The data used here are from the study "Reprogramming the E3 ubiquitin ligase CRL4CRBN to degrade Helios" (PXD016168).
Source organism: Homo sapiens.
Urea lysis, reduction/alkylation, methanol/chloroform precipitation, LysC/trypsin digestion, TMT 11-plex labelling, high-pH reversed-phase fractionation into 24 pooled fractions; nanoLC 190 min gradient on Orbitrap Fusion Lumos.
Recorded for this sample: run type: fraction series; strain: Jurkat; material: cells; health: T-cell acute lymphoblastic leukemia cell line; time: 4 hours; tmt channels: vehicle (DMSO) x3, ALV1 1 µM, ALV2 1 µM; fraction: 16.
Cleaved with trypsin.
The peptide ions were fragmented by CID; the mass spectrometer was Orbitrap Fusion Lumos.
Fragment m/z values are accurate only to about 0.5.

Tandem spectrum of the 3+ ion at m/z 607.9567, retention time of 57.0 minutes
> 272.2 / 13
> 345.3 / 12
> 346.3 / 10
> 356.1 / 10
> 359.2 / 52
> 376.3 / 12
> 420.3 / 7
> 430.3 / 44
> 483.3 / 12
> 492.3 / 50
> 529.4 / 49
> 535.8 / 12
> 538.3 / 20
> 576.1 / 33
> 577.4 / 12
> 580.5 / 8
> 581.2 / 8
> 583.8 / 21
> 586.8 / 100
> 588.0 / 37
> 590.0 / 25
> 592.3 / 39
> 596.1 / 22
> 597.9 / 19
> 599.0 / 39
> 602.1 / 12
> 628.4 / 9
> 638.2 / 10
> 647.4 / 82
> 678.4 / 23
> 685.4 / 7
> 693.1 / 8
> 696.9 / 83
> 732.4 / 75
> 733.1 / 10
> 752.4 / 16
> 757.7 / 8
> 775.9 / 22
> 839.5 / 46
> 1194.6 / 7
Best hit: (+229.16)-EM(+15.99)DMSPEEVVASPR
How sure: medium
Other candidates: (+229.16)-EMDM(+15.99)SPEEVVASPR (very low)
Protein: E3 ubiquitin-protein ligase TRIM32 (TRIM32, Q13049) | Position in protein: 324-337 | Species: Homo sapiens | Neutral mass: 1820.848 Da
Peak assignments for the first candidate:
y2 272.2
y3 or b1 359.2
b5^2+ 420.3
y4 430.3
y9-H2O^2+ 483.3
y9^2+ 492.3
y5 529.4
y10^2+ 535.8
b8^2+ 597.9
prec-H2O^3+ 602.1
y6 628.4
b9^2+ 647.4
b10^2+ 696.9
y13^2+ or b11^2+ 732.4
b4 752.4
b12^2+ 775.9
b5 839.5
b8 1194.6